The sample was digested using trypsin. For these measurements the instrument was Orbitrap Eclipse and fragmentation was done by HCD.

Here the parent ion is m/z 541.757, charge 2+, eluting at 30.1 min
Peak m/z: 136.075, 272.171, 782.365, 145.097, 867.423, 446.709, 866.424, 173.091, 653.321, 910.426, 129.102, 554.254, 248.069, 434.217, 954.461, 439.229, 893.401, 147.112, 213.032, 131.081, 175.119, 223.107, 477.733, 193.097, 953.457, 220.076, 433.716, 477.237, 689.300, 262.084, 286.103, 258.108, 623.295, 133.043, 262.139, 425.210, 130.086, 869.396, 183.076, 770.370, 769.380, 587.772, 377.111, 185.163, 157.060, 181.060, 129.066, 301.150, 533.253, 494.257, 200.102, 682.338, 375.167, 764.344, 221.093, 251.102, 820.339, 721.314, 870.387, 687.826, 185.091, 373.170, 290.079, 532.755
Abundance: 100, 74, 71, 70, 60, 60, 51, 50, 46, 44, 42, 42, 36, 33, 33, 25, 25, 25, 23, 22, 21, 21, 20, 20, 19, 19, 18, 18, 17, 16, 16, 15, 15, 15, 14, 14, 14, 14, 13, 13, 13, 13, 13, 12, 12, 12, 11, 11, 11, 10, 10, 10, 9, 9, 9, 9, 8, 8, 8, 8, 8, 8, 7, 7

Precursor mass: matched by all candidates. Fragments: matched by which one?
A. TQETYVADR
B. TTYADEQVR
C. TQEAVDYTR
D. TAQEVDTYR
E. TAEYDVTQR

Selected: D, TAQEVDTYR. Matched b and y fragment ions: 1 for A, 1 for B, 4 for C, 8 for D and 3 for E.

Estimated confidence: 99%
Explained peaks: imm(Y) = 136.075; y6+ = 782.365; a2+ = 145.097; y7-H2O++ = 446.709; b2+ = 173.091; y5+ = 653.321; y7+ = 910.426; y4+ = 554.254; y3+ = 439.229; y7-NH3+ = 893.401; y1+ = 175.119; b3+ = 301.150; parent-NH3++ = 533.253; y6-H2O+ = 764.344; parent-H2O++ = 532.755
Likely also present: SC[Carbamidomethyl]EAGYSPSYKEDK, charge 3, m/z 540.90; its peaks: y1+ = 147.112; b2+ = 248.069; y2+ = 262.139; b3+ = 377.111; y5+ = 682.338; y7+ = 866.424; y8+ = 953.457